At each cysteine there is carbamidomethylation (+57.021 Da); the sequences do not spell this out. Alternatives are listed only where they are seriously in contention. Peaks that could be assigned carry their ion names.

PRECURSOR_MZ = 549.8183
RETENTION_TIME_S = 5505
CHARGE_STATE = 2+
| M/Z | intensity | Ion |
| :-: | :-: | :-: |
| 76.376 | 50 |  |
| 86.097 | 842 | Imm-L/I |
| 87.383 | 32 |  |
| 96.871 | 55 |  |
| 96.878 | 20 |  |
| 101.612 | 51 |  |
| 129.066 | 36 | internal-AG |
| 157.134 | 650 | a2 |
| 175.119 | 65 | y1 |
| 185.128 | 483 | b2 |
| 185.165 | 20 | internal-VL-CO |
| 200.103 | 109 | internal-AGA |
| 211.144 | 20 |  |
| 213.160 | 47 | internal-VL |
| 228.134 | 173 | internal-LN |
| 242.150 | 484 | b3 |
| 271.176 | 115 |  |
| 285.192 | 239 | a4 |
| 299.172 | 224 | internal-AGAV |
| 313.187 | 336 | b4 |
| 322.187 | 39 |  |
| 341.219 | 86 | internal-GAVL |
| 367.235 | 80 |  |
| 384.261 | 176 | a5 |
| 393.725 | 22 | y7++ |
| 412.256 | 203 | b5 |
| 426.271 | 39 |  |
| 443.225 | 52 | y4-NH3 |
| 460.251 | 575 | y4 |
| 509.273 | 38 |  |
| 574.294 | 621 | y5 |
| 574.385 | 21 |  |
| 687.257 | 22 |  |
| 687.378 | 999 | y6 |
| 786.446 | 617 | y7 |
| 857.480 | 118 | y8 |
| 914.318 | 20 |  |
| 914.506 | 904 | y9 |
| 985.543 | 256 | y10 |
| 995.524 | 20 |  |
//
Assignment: LAGAVLNPSTR
P(correct): 99%
Lower-ranked matches: none
PTMs: none | Molecular formula: C47H83N15O15 | Matched intensity: 93% | Bond coverage: 8 of 10 | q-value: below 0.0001 | Neutral mass: 1097.622 Da | Order not fixed by the main ion series: P8-T10

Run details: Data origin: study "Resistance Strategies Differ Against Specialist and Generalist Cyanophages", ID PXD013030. Experimental condition: organism: Synechococcus; treatment: cyanophage infection. Proteins were digested with trypsin. Spectra were recorded on Q Exactive using HCD fragmentation.